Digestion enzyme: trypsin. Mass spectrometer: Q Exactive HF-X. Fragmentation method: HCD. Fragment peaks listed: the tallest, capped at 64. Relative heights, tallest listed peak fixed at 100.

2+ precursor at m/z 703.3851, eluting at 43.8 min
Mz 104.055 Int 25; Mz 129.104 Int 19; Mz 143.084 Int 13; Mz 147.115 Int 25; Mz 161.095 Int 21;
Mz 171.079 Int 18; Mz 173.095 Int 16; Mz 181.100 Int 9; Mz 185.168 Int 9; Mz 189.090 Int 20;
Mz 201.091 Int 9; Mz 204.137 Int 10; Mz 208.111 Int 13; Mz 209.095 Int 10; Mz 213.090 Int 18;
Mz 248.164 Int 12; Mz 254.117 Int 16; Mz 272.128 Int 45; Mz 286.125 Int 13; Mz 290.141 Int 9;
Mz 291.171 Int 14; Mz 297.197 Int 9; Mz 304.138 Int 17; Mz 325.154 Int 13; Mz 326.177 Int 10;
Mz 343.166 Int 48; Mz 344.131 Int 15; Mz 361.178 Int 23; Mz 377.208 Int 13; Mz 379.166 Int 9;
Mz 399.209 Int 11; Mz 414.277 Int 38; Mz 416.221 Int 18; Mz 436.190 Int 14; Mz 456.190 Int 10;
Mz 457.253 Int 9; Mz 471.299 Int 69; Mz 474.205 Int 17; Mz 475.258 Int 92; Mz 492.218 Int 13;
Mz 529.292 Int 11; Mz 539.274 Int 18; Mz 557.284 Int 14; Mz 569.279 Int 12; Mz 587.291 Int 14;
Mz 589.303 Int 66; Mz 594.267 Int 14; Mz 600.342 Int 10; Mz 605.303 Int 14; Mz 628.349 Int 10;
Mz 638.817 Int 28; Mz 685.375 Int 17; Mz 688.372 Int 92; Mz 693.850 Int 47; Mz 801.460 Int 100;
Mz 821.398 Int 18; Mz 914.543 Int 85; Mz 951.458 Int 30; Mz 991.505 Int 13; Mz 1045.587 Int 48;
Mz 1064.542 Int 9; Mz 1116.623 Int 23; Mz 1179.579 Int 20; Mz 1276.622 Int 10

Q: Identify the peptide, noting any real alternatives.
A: TSTAMLIVNPSSGK
Confidence: very strong, 99%

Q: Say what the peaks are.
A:
801.460  y8
688.372  y7
475.258  y5
914.543  y9
589.303  y6
343.166  b4-H2O
1045.587  y10
272.128  b3-H2O
104.055  Imm-M
147.115  y1
361.178  b4
1116.623  y11
161.095  a2
189.090  b2
129.104  y1-H2O
171.079  b2-H2O
304.138  int TAM
474.205  b5-H2O
173.095  int TA
587.291  b6-H2O
605.303  b6
291.171  y3
492.218  b5
286.125  int TAM-H2O
204.137  y2
290.141  b3
Probable second peptide in the scan: MPDISEQMVTEK [z=2] - b3 344.131, y3 377.208, y8 951.458, y9 1064.542, y10 1179.579, y11 1276.622